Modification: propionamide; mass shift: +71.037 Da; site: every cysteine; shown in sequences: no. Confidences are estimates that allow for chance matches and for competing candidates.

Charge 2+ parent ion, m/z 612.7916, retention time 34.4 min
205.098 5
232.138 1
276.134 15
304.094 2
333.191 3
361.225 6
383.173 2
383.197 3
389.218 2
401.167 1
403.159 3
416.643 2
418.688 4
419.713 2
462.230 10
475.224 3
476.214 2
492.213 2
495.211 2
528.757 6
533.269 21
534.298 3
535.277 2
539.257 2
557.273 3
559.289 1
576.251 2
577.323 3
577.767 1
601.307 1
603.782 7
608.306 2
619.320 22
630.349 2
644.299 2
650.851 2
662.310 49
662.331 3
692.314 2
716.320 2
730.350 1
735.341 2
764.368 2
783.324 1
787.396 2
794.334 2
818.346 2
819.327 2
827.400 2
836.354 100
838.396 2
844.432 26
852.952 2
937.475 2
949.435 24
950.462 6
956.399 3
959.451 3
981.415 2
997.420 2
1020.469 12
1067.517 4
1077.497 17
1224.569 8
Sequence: FGALCEAETGR (99%)
Mods: only the fixed ones
Molecular formula: C51H81N15O18S
Explained intensity: 69%
Cleavages seen: 9 of 10
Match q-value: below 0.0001
Protein: Agrin (AGRN, O00468)
Precursor neutral mass: 1223.569 Da
Fragment matches:
205.098 5 b2
232.138 1 y2
276.134 15 b3
304.094 2 int CE
333.191 3 y3
361.225 6 a4
383.173 2 ?
383.197 3 ?
389.218 2 b4
401.167 1 ?
403.159 3 ?
416.643 2 ?
418.688 4 y7(2+)
419.713 2 ?
462.230 10 y4
475.224 3 y8(2+)
476.214 2 ?
492.213 2 ?
495.211 2 ?
528.757 6 ?
533.269 21 y5
534.298 3 ?
535.277 2 ?
539.257 2 y10(2+)
557.273 3 ?
559.289 1 ?
576.251 2 ?
577.323 3 ?
577.767 1 ?
601.307 1 ?
603.782 7 prec-H2O(2+)
608.306 2 ?
619.320 22 ?
630.349 2 ?
644.299 2 y6-H2O
650.851 2 ?
662.310 49 y6
662.331 3 ?
692.314 2 b6
716.320 2 ?
730.350 1 ?
735.341 2 ?
764.368 2 ?
783.324 1 ?
787.396 2 ?
794.334 2 ?
818.346 2 y7-H2O
819.327 2 y7-NH3
827.400 2 ?
836.354 100 y7
838.396 2 ?
844.432 26 ?
852.952 2 ?
937.475 2 ?
949.435 24 y8
950.462 6 ?
956.399 3 ?
959.451 3 ?
981.415 2 ?
997.420 2 ?
1020.469 12 y9
1067.517 4 ?
1077.497 17 y10
1224.569 8 prec

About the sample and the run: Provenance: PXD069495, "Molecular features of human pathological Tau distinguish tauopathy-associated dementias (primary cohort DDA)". Organism: Homo sapiens. Sample conditions: material: cerebral cortex; clinical group: chronic traumatic encephalopathy; extract: sarkosyl-insoluble fraction. The enzyme used for digestion was trypsin. MS used: timsTOF Pro.